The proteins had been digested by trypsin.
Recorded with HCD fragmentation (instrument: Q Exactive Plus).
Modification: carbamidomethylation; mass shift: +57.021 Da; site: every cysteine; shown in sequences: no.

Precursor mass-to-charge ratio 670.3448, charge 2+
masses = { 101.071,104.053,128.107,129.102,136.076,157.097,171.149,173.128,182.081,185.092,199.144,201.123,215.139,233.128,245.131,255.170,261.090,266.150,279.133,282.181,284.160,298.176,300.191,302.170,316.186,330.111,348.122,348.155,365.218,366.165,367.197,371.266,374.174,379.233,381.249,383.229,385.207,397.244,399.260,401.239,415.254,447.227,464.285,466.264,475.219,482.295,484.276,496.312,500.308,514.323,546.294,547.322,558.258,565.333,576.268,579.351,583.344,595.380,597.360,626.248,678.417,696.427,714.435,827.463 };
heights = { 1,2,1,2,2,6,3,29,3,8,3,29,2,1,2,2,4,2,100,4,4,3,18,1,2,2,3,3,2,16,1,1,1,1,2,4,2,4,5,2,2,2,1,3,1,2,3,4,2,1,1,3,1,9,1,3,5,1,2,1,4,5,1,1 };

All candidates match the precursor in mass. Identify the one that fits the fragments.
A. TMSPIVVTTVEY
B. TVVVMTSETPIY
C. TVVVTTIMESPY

The answer is C. Ion types: b and y; matched: 1 for A, 4 for B and 9 for C.

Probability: 99%
Marked peaks: imm M (104.053), imm Y (136.076), int SP-CO (157.097), int VV-CO (171.149), a2+ (173.128), y1+ (182.081), int SP (185.092), int VV (199.144), b2+ (201.123), int TI (215.139), int IM (245.131), int ME (261.090), y2+ (279.133), b3-H2O+ (282.181), int VTT-H2O (284.160), int TTI-H2O (298.176), b3+ (300.191), int VTT (302.170), int TTI (316.186), int MES-H2O (330.111), int MES (348.122), y3-H2O+ (348.155), y3+ (366.165), a4+ (371.266), int IME (374.174), b4-H2O+ (381.249), b4+ (399.260), int VVTT (401.239), int VTTI (415.254), int TTIM (447.227), int TIME (475.219), b5-H2O+ (482.295), b5+ (500.308), b6-H2O+ (583.344), y5+ (626.248), b7-H2O+ (696.427), b7+ (714.435), b8-H2O+ (827.463)